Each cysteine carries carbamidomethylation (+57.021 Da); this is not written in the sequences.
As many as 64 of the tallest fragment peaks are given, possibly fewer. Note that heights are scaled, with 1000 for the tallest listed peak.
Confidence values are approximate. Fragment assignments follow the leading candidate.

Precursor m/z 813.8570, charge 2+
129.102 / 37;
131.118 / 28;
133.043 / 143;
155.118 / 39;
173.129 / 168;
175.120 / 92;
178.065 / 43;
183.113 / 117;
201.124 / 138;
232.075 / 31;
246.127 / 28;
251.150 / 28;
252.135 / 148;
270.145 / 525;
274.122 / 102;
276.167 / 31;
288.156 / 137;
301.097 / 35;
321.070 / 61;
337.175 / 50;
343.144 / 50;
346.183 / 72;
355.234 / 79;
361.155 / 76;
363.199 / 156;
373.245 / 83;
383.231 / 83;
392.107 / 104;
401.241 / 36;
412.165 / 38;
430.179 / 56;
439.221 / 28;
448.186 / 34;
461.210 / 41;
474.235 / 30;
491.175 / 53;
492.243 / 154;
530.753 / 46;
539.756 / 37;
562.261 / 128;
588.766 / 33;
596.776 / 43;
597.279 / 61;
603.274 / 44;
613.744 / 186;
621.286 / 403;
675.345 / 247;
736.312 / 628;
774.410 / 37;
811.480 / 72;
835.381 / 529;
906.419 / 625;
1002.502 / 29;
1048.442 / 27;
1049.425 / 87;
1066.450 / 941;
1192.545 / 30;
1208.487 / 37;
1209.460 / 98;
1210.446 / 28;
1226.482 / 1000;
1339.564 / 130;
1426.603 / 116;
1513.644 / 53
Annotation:
133.043: imm(C(cam))
173.129: a2
175.120: y1
183.113: b2-H2O
201.124: b2
232.075: int. CA
246.127: int. LC-CO
270.145: b3-H2O
274.122: int. LC
276.167: y2
288.156: b3
321.070: int. CC
343.144: int. SLC-H2O
361.155: int. SLC
363.199: y3
373.245: a4
383.231: b4-H2O
392.107: int. CCA
401.241: b4
448.186: int. SSLC
474.235: y4-H2O
491.175: int. CCAV
492.243: y4
603.274: y5-H2O
613.744: y10(2+)
621.286: y5
736.312: y6
835.381: y7
906.419: y8
1048.442: y9-H2O
1049.425: y9-NH3
1066.450: y9
1209.460: y10-NH3
1226.482: y10
1339.564: y11
1426.603: y12
Shortlist: {"LSSLCCAVDEESTR": "firm, 99%"}
Formula: C63H107N19O27S2
Monoisotopic mass: 1625.7025 Da
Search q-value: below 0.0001
Protein match: Fungal N-terminal domain-containing protein (FUG_LOCUS323901, A0A4U9EF04)
Location: 108-121
Taxon: Gibberella zeae

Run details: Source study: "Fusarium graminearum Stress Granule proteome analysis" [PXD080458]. Biological source: Fusarium graminearum. The sample: extract: stress granule-enriched fraction. Protein digestion was performed with trypsin. The mass spectrometer used for acquisition was Q Exactive.